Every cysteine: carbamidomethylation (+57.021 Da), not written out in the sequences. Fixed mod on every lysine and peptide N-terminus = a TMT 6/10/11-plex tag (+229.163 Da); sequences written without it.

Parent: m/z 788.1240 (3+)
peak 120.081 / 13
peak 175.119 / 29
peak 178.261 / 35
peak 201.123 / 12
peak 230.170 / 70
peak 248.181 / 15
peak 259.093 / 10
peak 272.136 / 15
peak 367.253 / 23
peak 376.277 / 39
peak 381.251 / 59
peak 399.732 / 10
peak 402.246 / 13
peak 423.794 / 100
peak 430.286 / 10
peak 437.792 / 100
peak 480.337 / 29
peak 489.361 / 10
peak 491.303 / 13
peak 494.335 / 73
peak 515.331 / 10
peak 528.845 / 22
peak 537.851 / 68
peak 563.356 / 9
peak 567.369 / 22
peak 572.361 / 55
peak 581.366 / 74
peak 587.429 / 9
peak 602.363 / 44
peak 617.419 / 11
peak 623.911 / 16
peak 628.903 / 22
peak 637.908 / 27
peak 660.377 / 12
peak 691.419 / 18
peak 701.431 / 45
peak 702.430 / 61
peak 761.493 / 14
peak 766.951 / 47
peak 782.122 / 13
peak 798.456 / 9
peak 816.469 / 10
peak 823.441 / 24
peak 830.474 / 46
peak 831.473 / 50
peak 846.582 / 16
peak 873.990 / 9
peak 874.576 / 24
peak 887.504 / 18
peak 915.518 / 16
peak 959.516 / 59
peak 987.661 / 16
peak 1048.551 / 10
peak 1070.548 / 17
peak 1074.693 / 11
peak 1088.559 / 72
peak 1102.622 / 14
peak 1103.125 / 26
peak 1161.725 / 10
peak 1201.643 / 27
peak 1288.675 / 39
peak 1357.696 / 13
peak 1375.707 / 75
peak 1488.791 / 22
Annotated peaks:
175.119: y1
402.246: y3
515.331: y4
602.363: y5
701.431: y6
830.474: y7
959.516: y8
1088.559: y9
1201.643: y10
1288.675: y11
1375.707: y12
1488.791: y13
587.429: b1
761.493: b3
381.251: b3 2+
874.576: b4
437.792: b4 2+
987.661: b5
494.335: b5 2+
1074.693: b6
537.851: b6 2+
1161.725: b7
581.366: b7 2+
637.908: b8 2+
702.430: b9 2+
766.951: b10 2+
831.473: b11 2+
272.136: y2-NH3
1070.548: y9-H2O
1357.696: y12-H2O
528.845: b6-H2O 2+
572.361: b7-H2O 2+
628.903: b8-H2O 2+
915.518: b13-H2O 2+
846.582: a4
782.122: parent-H2O 3+
201.123: internal SL
259.093: internal EE
230.170: tag ion
Leading candidate: KSSLISSLEEEVSILNR (prob. 0.99)
Mods: only the fixed ones
Molecular formula: C97[13C]8H182N24[15N]2O34
Calculated mass: 2361.3521 Da
Backbone bonds with an ion: 14 of 16
Order not fixed by the main ion series: L15-N16

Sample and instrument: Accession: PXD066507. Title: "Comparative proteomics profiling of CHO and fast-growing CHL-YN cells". Origin (species): Cricetulus griseus. The study compares the proteomes of antibody-producing Chinese hamster lung (CHL-YN) cells, antibody-producing CHO-K1 cells and Chinese hamster lung tissue. The aim is to find which features of the fast-growing CHL-YN host come from the tissue and which are unique to the cell line. Biological triplicates of each group were TMT10plex-labelled, pooled and fractionated into 24 fractions, so each run holds all groups. The proteins had been digested by trypsin. Setup: Orbitrap Fusion Lumos, HCD.